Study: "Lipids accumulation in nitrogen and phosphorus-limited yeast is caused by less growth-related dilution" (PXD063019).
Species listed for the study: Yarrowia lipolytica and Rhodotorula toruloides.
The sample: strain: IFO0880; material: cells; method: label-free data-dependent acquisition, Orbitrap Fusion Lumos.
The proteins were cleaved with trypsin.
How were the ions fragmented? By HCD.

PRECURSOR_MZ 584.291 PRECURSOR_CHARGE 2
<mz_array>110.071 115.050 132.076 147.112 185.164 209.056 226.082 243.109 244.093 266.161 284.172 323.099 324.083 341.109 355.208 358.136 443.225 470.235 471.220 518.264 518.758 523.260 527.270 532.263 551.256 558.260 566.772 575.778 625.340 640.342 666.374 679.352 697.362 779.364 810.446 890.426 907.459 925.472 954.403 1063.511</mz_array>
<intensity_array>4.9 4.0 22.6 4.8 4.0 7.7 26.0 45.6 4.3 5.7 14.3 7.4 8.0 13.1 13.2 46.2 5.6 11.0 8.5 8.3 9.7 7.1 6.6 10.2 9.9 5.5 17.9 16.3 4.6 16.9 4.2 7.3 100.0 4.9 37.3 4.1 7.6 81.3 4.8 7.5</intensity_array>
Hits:
#1 NQDIGGIDAHK (very high, 99%)
Theoretical neutral mass: 1166.5680 Da
Bonds covered: 9 of 10
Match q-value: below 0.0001
Cleavage: one end was not made by the enzyme
Residues whose order the peaks leave open: G6-I7
Fragment ions: 110.07 -> immonium H | 115.05 -> internal-GG | 147.11 -> y1 | 226.08 -> b2-NH3 | 243.11 -> b2 | 244.09 -> internal-QD | 266.16 -> y2-H2O | 284.17 -> y2 | 341.11 -> b3-NH3 | 355.21 -> y3 | 358.14 -> b3 | 443.23 -> a4 | 470.24 -> y4 | 471.22 -> b4 | 518.26 -> y10-H2O^2 | 518.76 -> y10-NH3^2 | 527.27 -> y10^2 | 575.78 -> p-NH3^2 | 640.34 -> y6 | 679.35 -> y7-H2O | 697.36 -> y7 | 810.45 -> y8 | 907.46 -> y9-H2O | 925.47 -> y9